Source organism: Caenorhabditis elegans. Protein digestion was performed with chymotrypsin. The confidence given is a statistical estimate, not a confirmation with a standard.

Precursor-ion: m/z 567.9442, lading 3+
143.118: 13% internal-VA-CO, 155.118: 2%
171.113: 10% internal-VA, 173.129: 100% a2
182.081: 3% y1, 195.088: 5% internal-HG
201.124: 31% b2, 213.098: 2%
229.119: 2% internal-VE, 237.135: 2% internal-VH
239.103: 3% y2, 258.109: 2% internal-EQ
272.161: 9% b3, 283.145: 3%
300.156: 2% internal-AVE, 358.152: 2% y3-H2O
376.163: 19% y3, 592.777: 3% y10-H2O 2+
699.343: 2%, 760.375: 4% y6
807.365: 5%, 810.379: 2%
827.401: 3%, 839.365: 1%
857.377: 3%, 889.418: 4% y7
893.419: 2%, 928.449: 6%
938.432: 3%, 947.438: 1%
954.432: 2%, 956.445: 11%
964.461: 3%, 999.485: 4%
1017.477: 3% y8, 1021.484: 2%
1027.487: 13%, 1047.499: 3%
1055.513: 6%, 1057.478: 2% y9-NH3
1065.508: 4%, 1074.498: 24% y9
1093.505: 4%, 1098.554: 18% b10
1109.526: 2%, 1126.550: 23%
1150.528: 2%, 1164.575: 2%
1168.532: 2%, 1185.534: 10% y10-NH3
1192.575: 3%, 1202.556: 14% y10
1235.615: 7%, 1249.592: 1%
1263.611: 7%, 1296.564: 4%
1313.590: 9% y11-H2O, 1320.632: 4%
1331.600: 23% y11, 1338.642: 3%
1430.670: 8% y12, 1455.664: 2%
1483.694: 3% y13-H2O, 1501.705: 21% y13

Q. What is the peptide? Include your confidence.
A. TVAVEQGQEREVHGY
How sure: 99%